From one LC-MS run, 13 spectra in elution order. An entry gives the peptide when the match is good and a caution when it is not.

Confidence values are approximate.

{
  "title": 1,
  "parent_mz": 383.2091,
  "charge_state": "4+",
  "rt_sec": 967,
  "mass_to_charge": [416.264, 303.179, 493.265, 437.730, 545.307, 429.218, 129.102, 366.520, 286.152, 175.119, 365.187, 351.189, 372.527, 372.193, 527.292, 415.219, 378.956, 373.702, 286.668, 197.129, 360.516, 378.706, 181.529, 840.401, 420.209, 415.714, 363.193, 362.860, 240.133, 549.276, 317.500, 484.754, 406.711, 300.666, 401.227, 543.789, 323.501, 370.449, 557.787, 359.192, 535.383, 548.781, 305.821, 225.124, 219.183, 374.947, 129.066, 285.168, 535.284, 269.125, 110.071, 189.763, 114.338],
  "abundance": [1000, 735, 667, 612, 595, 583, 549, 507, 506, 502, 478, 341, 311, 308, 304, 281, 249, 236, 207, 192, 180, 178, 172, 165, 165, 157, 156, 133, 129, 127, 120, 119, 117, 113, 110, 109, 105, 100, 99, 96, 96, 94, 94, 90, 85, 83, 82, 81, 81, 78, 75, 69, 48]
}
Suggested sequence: GTRREEQKELQR (0.99)
Elemental formula: C61H108N24O22 | Matched intensity: 57% | Protein match: Nitric oxide synthase-interacting protein (NOSIP, Q9Y314) | Species: Homo sapiens
Identified fragments: 175.119 [y_1], 303.179 [y_2], 416.264 [y_3], 545.307 [y_4], 300.666 [b_5++], 365.187 [b_6++], 429.218 [b_7++], 493.265 [b_8++], 557.787 [b_9++], 372.193 [b_9+++], 285.168 [y_2-H2O], 286.152 [y_2-NH3], 527.292 [y_4-H2O], 840.401 [b_7-NH3], 420.209 [b_7-H2O++], 484.754 [b_8-NH3++], 548.781 [b_9-H2O++], 549.276 [b_9-NH3++], 378.706 [precursor-H2O++++], 378.956 [precursor-NH3++++], 372.527 [b_9+++ iso1]

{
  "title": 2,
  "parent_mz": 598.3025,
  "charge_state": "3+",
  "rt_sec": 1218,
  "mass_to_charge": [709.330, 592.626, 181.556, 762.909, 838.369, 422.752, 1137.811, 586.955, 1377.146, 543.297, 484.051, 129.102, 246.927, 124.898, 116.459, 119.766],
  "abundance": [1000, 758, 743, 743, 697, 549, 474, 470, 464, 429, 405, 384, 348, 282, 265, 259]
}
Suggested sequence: KIRDLSNQEEQYNR (0.60)
Identified fragments: 709.330 [y_5], 838.369 [y_6], 592.626 [precursor-NH3+++]

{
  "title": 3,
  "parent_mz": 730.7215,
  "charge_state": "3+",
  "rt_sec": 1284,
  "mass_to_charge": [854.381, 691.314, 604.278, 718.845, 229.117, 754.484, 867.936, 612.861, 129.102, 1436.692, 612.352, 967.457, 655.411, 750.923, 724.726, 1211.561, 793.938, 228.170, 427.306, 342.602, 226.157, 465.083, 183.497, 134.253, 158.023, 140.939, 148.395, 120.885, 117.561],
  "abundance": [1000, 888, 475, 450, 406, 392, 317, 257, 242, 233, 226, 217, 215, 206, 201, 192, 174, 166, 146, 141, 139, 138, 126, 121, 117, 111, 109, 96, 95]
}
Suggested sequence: VEVKKAVPKEDIYSGGGGGGSR (0.90)
Elemental formula: C94H156N28O32 | Matched intensity: 71% | Protein match: Heterogeneous nuclear ribonucleoprotein A0 (HNRNPA0, Q13151) | Species: Homo sapiens
Identified fragments: 604.278 [y_8], 691.314 [y_9], 854.381 [y_10], 967.457 [y_11], 1436.692 [y_15], 718.845 [y_15++], 867.936 [y_18++], 229.117 [b_2], 655.411 [b_6], 754.484 [b_7], 612.352 [b_11++], 793.938 [b_14++], 724.726 [precursor-H2O+++], 228.170 [int. VK]

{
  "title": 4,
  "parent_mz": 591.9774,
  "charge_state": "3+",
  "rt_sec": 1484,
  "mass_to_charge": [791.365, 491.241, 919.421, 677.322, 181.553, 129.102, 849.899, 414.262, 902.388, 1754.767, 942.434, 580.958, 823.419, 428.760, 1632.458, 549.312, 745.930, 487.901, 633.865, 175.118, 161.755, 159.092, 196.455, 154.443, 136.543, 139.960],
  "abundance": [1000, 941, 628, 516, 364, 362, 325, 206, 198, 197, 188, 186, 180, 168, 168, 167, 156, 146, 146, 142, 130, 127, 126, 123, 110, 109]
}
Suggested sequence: KVKLSNNAQNWGMQR (0.90)
Elemental formula: C75H124N26O22S | Matched intensity: 52% | Protein match: Bifunctional 3'-phosphoadenosine 5'-phosphosulfate synthase 1 (PAPSS1, O43252) | Species: Homo sapiens
Identified fragments: 175.118 [y_1], 491.241 [y_4], 677.322 [y_5], 791.365 [y_6], 919.421 [y_7], 823.419 [y_14++], 549.312 [b_10++], 159.092 [Imm-W]

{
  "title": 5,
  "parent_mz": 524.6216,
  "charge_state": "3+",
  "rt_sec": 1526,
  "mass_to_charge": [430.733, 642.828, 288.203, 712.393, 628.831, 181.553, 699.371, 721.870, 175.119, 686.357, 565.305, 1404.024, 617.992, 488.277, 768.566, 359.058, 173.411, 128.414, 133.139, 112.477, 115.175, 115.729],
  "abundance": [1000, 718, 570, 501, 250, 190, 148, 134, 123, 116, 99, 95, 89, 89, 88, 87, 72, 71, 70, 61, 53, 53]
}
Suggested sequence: LARELESREAELR (0.90)
Elemental formula: C65H114N22O23 | Matched intensity: 67% | Protein match: MICOS complex subunit MIC25 (CHCHD6, Q9BRQ6) | Species: Homo sapiens
Identified fragments: 175.119 [y_1], 288.203 [y_2], 488.277 [y_4], 430.733 [y_7++], 712.393 [b_6], 642.828 [b_11++], 699.371 [b_12++]

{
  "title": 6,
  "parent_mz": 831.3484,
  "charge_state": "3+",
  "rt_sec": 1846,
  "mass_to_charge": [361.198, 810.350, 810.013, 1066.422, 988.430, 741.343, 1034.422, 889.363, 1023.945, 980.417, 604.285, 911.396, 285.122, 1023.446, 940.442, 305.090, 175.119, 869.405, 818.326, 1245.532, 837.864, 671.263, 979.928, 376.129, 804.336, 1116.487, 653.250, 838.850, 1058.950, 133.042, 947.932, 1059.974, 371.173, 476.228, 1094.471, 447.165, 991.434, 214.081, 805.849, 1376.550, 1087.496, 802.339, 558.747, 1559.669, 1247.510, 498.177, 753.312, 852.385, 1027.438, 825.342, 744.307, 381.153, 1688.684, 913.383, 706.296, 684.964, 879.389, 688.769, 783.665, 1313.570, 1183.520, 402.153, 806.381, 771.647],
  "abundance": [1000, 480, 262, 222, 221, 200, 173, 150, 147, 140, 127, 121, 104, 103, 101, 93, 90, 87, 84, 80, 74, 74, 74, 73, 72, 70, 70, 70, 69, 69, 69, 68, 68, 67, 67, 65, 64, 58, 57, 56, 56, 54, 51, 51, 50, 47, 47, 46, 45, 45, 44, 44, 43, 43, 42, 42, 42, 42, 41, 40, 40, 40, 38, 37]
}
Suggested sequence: SGC(cam)AASHFAVQEC(cam)M(ox)AQHQDWR (0.99)
Elemental formula: C102H150N34O34S3 | Matched intensity: 77% | Protein match: Cytochrome c oxidase assembly factor 4 homolog, mitochondrial (COA4, Q9NYJ1) | Species: Homo sapiens
Identified fragments: 175.119 [y_1], 361.198 [y_2], 476.228 [y_3], 604.285 [y_4], 741.343 [y_5], 371.173 [y_5++], 869.405 [y_6], 940.442 [y_7], 1247.510 [y_9], 1376.550 [y_10], 688.769 [y_10++], 802.339 [y_12++], 837.864 [y_13++], 911.396 [y_14++], 979.928 [y_15++], 1023.446 [y_16++], 1058.950 [y_17++], 1094.471 [y_18++], 305.090 [b_3], 376.129 [b_4], 447.165 [b_5], 671.263 [b_7], 818.326 [b_8], 889.363 [b_9], 988.430 [b_10], 1116.487 [b_11], 558.747 [b_11++], 1245.532 [b_12], 1066.422 [b_19++], 852.385 [y_6-NH3], 744.307 [y_11-NH3++], 879.389 [y_14-CH4SO++], 991.434 [y_16-CH4SO++], 653.250 [b_7-H2O], 810.013 [precursor-CH4SO+++], 825.342 [precursor-H2O+++], 381.153 [int. HQD], 133.042 [Imm-C(cam)], 810.350 [precursor-CH4SO+++ iso1], 1023.945 [y_16++ iso1]

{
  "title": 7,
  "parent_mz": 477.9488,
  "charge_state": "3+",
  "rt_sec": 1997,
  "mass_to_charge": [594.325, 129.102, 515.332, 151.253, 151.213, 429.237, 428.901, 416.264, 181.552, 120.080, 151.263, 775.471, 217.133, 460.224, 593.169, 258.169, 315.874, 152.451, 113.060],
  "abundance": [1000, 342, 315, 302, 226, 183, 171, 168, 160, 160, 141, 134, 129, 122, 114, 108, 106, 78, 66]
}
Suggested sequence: AKEAKEFLVQLR (0.90)
Elemental formula: C65H110N18O18 | Matched intensity: 22% | Protein match: E3 ubiquitin-protein ligase TRIM9 (TRIM9, Q9C026) | Species: Homo sapiens
Identified fragments: 416.264 [y_3], 515.332 [y_4], 258.169 [y_4++], 775.471 [y_6], 120.080 [Imm-F]

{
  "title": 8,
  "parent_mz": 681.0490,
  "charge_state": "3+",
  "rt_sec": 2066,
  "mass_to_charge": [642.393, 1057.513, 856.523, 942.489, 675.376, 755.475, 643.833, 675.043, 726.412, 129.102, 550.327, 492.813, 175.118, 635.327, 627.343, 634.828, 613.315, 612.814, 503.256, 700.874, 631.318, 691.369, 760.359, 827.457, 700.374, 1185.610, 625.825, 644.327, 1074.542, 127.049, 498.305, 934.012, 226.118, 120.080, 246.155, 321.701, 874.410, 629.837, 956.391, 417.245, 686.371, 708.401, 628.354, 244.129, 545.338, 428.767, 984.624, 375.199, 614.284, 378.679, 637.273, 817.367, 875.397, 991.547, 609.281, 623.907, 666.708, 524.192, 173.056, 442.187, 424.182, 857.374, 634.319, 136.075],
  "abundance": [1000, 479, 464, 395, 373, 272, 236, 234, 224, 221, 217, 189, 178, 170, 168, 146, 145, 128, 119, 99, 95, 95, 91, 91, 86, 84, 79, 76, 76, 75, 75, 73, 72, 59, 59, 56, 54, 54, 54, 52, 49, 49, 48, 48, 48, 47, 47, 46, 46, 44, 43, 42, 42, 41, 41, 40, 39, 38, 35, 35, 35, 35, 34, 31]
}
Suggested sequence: RLVEEVTDDKTLPKLER (0.99)
Elemental formula: C88H153N25O30 | Matched intensity: 72% | Protein match: Guanosine-3',5'-bis(diphosphate) 3'-pyrophosphohydrolase MESH1 (HDDC3, Q8N4P3) | Species: Homo sapiens
Identified fragments: 175.118 [y_1], 417.245 [y_3], 545.338 [y_4], 642.393 [y_5], 321.701 [y_5++], 755.475 [y_6], 856.523 [y_7], 428.767 [y_7++], 984.624 [y_8], 492.813 [y_8++], 550.327 [y_9++], 498.305 [b_4], 627.343 [b_5], 726.412 [b_6], 827.457 [b_7], 942.489 [b_8], 1057.513 [b_9], 1185.610 [b_10], 643.833 [b_11++], 700.374 [b_12++], 934.012 [b_16++], 708.401 [b_6-H2O], 634.828 [b_11-H2O++], 635.327 [b_11-NH3++], 691.369 [b_12-H2O++], 675.043 [precursor-H2O+++], 675.376 [precursor-NH3+++], 244.129 [int. DK], 700.874 [b_12++ iso1]

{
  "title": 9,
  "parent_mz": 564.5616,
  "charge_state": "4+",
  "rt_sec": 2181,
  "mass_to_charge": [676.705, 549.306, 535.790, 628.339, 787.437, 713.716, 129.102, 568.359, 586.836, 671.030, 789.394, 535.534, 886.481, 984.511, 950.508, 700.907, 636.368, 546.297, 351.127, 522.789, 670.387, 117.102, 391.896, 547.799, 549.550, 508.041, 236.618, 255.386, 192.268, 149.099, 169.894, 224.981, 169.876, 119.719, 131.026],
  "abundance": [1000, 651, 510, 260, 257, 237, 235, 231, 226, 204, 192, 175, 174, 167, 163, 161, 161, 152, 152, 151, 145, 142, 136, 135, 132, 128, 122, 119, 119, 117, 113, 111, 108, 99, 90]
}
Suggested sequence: VQKEEELQVKEKLQEELR (0.90)
Elemental formula: C97H167N27O34 | Matched intensity: 31% | Protein match: Butyrophilin subfamily 2 member A1 (BTN2A1, Q7KYR7) | Species: Homo sapiens
Identified fragments: 546.297 [y_4], 787.437 [y_6], 522.789 [y_8++], 586.836 [y_9++], 636.368 [y_10++], 950.508 [y_15++], 676.705 [y_16+++], 984.511 [b_8]

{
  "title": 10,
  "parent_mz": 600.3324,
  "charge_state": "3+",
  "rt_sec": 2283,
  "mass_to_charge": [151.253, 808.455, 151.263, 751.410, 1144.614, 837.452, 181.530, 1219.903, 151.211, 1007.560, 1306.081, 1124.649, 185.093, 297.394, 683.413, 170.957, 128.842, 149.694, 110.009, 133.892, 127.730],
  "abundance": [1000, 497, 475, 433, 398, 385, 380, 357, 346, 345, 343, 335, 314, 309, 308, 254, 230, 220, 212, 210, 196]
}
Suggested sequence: SPLTQKHGLGYSLLER (0.90)
Elemental formula: C80H131N23O24 | Matched intensity: 25% | Protein match: Helicase MOV-10 (MOV10, Q9HCE1) | Species: Homo sapiens
Identified fragments: 837.452 [y_7], 1007.560 [y_9], 1144.614 [y_10], 751.410 [y_13++], 185.093 [b_2]

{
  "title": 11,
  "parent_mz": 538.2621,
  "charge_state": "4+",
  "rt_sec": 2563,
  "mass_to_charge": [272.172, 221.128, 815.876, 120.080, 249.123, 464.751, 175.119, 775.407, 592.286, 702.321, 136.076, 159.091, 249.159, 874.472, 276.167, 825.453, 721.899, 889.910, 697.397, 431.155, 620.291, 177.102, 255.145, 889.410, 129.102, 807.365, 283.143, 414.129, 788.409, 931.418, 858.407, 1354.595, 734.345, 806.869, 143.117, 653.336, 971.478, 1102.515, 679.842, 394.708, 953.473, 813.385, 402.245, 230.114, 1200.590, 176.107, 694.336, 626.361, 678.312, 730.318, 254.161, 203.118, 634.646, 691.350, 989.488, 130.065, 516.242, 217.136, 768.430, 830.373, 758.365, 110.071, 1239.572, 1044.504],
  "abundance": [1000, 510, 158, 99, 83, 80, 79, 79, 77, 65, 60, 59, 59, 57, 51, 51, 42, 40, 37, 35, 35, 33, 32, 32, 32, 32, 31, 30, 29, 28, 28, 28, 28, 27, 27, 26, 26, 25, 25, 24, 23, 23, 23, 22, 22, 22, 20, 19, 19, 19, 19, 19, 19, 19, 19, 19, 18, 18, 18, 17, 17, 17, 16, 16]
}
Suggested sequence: TFYIDHNSKITQWEDPR (0.99)
Elemental formula: C97H140N26O30 | Matched intensity: 59% | Protein match: E3 ubiquitin-protein ligase NEDD4-like (NEDD4L, Q96PU5) | Species: Homo sapiens
Identified fragments: 175.119 [y_1], 272.172 [y_2], 516.242 [y_4], 702.321 [y_5], 830.373 [y_6], 931.418 [y_7], 1044.504 [y_8], 813.385 [y_13++], 634.646 [y_15+++], 249.123 [b_2], 254.161 [y_2-H2O], 255.145 [y_2-NH3], 221.128 [a_2], 230.114 [int. TQ], 431.155 [int. WED], 110.071 [Imm-H], 120.080 [Imm-F], 136.076 [Imm-Y], 159.091 [Imm-W]

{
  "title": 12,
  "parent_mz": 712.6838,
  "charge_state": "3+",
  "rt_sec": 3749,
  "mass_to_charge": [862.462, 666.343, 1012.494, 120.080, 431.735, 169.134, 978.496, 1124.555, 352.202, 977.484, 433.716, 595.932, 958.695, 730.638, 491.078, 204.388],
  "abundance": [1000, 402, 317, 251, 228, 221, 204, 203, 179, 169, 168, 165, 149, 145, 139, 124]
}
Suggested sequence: THLLTC(cam)GTGAFDPVC(cam)AFIR (0.90)
Elemental formula: C94H146N26O27S2 | Matched intensity: 72% | Protein match: Semaphorin-3E (SEMA3E, O15041) | Species: Homo sapiens
Identified fragments: 666.343 [y_5], 862.462 [y_7], 431.735 [y_7++], 977.484 [y_8], 1124.555 [y_9], 352.202 [b_3], 1012.494 [b_10], 433.716 [b_8-H2O++], 120.080 [Imm-F]

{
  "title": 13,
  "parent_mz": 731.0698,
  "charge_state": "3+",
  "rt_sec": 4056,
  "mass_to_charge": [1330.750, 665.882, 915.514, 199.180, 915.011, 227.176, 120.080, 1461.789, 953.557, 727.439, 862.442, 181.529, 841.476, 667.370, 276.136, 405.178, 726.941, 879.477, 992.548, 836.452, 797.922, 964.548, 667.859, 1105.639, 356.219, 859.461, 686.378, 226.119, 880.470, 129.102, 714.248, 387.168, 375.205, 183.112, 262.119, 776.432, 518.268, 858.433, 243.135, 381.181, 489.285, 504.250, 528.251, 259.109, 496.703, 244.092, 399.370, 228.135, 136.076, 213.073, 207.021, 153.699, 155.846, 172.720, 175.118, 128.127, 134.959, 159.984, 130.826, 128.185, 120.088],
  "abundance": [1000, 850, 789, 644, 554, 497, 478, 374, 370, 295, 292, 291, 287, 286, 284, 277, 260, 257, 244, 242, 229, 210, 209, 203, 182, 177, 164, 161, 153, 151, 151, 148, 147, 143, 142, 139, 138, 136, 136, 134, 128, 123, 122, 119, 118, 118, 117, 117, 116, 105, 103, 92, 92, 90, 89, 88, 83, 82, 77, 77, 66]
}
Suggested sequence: ILEFQVMPQLLNYLKADR (0.99)
Elemental formula: C101H163N25O27S | Matched intensity: 50% | Protein match: Programmed cell death protein 2 (PDCD2, Q16342) | Species: Homo sapiens
Identified fragments: 175.118 [y_1], 489.285 [y_4], 879.477 [y_7], 992.548 [y_8], 1105.639 [y_9], 1330.750 [y_11], 665.882 [y_11++], 1461.789 [y_12], 227.176 [b_2], 356.219 [b_3], 862.442 [y_7-NH3], 836.452 [y_14-NH3++], 199.180 [a_2], 226.119 [int. PQ], 228.135 [int. QV], 243.135 [int. LE], 276.136 [int. FQ], 375.205 [int. FQV], 387.168 [int. EFQ-H2O], 405.178 [int. EFQ], 504.250 [int. EFQV], 120.080 [Imm-F], 136.076 [Imm-Y]

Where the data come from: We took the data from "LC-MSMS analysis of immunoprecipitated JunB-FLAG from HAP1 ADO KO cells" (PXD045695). The sample is from Homo sapiens. The study asks whether N-terminal cysteine proteins are acetylated by NatA or oxidised by the oxygen-sensing enzyme ADO. Here, FLAG-tagged JunB was immunoprecipitated from ADO knockout HAP1 cells treated with control siRNA or siRNA against NAA10 or NAA20, with two biological replicates each. The JunB N-terminal acetylation status was then determined by LC-MS/MS. Sample details: strain: HAP1; material: cells; genotype: ADO knockout, transfected with JUNB-FLAG plasmid; health: chronic myelogenous leukemia derived cell line; treatment: non-targeting control siRNA; dose: 25 nM siRNA; medium: IMDM; extract: JUNB-FLAG immunoprecipitation (Flag-Trap), Arg-C digest. Instrument: Orbitrap Eclipse, HCD.